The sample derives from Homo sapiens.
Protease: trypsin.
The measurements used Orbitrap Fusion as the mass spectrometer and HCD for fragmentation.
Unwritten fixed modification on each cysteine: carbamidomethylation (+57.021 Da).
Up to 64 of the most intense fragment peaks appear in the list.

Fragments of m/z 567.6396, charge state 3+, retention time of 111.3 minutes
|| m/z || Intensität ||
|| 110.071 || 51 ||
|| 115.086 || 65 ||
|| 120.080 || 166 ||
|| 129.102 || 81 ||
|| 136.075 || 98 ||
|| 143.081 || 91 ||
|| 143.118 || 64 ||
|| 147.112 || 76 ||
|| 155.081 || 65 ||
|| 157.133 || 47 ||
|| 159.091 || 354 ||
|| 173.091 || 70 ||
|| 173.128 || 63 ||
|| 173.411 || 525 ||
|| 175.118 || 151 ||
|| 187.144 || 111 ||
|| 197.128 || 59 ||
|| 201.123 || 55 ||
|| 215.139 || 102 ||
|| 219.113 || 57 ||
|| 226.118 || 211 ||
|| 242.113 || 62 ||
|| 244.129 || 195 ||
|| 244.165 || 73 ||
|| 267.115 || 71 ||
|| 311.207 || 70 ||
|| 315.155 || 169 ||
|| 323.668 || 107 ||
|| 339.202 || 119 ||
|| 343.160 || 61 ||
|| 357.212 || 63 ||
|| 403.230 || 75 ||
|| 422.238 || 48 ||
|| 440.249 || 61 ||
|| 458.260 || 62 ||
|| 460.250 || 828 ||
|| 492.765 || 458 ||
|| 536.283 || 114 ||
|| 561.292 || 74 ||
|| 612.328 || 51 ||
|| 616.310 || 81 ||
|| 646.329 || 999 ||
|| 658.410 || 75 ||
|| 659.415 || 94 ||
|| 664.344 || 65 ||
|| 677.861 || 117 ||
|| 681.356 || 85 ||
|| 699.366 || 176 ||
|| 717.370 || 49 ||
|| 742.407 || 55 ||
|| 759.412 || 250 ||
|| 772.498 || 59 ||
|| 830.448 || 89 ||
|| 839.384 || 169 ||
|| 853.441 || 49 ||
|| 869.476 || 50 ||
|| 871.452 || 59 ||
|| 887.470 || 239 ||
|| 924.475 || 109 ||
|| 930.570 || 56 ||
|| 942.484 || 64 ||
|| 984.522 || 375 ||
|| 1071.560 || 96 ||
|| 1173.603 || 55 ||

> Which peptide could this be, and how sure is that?
AATITATSPGALWGLDR
Match confidence: 0.99
Next best: nothing close

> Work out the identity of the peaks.
- a2, 115.086
- b2, 143.081
- int. PG, 155.081
- immonium W, 159.091
- int. AT, 173.091
- y1, 175.118
- int. TI-CO, 187.144
- int. TI-H2O, 197.128
- int. TI, 215.139
- b3-H2O, 226.118
- int. SPG, 242.113
- b3, 244.129
- y5-NH3++, 315.155
- y5++, 323.668
- b4-H2O, 339.202
- int. TSPG, 343.160
- b4, 357.212
- y3, 403.230
- b5-H2O, 440.249
- b5, 458.260
- y4, 460.250
- y9++, 492.765
- y10++, 536.283
- b7-H2O, 612.328
- y5, 646.329
- b8-H2O, 699.366
- b8, 717.370
- y6, 759.412
- y7, 830.448
- b10-H2O, 853.441
- b10, 871.452
- y8, 887.470
- b11-H2O, 924.475
- b11, 942.484
- y9, 984.522
- y10, 1071.560

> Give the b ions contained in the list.
b2, b3, b4, b5, b8, b10 and b11.

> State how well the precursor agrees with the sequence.
+4.5 ppm, based on a calculated m/z of 567.6371.

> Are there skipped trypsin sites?
None present.

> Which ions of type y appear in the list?
y1, y3, y4, y5, y6, y7, y8, y9 and y10.